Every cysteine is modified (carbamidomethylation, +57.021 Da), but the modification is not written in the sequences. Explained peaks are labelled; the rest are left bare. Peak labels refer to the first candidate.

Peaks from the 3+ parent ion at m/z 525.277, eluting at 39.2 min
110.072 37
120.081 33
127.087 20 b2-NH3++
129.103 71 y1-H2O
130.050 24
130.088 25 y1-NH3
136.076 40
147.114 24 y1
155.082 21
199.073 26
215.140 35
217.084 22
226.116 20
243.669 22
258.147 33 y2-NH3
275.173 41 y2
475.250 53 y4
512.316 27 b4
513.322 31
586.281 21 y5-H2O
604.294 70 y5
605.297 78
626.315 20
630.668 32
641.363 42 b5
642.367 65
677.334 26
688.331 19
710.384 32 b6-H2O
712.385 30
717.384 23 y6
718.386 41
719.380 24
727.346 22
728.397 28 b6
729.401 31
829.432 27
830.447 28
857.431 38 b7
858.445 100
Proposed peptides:
- IRELESELEAEQK: very high, 99%
Formula: C66H112N18O26
Calculated mass: 1572.7995 Da
Cleavages seen: 8 of 12
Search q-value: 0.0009
Source protein: Myosin-3 (LOC110075072, A0ABM5FM89)
Measured neutral mass: 1572.809 Da
Residues the ladder does not order: I1-L4, A10-E11

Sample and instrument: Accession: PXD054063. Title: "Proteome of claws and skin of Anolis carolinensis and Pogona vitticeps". The study covers Anolis carolinensis and Pogona vitticeps. The sample: material: back skin. The peptides result from digestion with trypsin. Precursors were fragmented using HCD; instrument: Orbitrap Exploris 480.